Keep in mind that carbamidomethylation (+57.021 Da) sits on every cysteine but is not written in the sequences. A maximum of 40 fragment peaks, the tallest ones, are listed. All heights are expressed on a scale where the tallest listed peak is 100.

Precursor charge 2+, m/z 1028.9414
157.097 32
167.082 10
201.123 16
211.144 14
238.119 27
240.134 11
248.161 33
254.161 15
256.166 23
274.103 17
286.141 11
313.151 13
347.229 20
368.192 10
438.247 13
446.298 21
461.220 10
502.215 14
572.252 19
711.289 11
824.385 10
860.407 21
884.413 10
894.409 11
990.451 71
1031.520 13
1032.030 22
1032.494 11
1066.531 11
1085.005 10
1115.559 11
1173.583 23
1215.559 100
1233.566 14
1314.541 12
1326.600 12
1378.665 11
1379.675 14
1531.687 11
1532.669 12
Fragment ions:
711.289  y(6)
824.385  y(7)
990.451  y(9)-H3PO4
1215.559  y(11)-H3PO4
1531.687  y(14)-H3PO4
313.151  internal-PSAG
572.252  internal-PSAGMQ
Rank 1: TAPSAGMQPQPS[Phospho]LCSSAMR
Estimated confidence: 85%
Modifications: phosphorylation on S12 | Molecular formula: C79H134N25O31PS3 | Intensity explained: 31% | Cleavages seen: 2 of 18 | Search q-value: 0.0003 | Neutral mass: 2055.868 Da

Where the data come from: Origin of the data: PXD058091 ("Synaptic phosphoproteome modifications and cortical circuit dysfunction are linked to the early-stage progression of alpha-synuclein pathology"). Species of origin: Mus musculus. The sample: strain: C57; material: sensorimotor cortex homogenate; treatment: monomeric alpha-synuclein (control); time: 3 months post-injection; extract: phosphopeptide enrichment (PolyMAC). Digestion protease: trypsin. These are HCD spectra acquired on Orbitrap Fusion Lumos.